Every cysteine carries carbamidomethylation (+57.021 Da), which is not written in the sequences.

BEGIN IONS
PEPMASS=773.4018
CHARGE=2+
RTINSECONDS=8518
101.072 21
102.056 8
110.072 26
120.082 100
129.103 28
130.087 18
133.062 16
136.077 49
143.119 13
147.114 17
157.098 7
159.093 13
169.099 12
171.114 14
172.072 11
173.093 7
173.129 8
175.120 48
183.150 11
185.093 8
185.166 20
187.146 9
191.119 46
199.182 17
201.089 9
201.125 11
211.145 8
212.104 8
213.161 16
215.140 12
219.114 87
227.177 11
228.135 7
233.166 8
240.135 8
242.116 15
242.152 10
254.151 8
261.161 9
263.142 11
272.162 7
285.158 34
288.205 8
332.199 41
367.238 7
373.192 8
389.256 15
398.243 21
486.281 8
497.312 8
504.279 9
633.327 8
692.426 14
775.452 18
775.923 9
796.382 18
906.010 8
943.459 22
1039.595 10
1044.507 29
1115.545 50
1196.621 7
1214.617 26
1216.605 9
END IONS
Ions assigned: 175.120 y1+ +R; 288.205 y2+ +L; 389.256 y3+ +T; 504.279 y4+ +D; 633.327 y5+ +E; 796.382 y6+ +Y; 943.459 y7+ +F; 1044.507 y8+ +T; 1115.545 y9+ +A; 1214.617 y10+ +V; 219.114 b2+ +AF; 332.199 b3+ +L; 191.119 a2+; 143.119 internal VA-CO; 171.114 internal VA; 173.093 internal AT; 185.166 internal LV-CO; 187.146 internal TL-CO; 213.161 internal LV; 215.140 internal TL; 233.166 internal FL-CO; 254.151 internal VAT-H2O; 261.161 internal FL; 272.162 internal VAT; 102.056 immonium E; 120.082 immonium F; 136.077 immonium Y
Candidates:
1. AFLVATFYEDTLR, 0.99
Modifications: none
Molecular formula: C73H108N16O21
Explained intensity: 59%
Cleavages seen: 11 of 12
From protein: Erv29p (ERV29, Q5AMR7)
Location: 67-79
Taxon: Candida albicans
Measured neutral mass: 1544.789 Da

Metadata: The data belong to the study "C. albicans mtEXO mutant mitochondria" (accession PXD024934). In terms of species, the sample is from Candida albicans. The protease here was trypsin. Instrument used: LTQ Orbitrap Elite. Fragmentation used: HCD.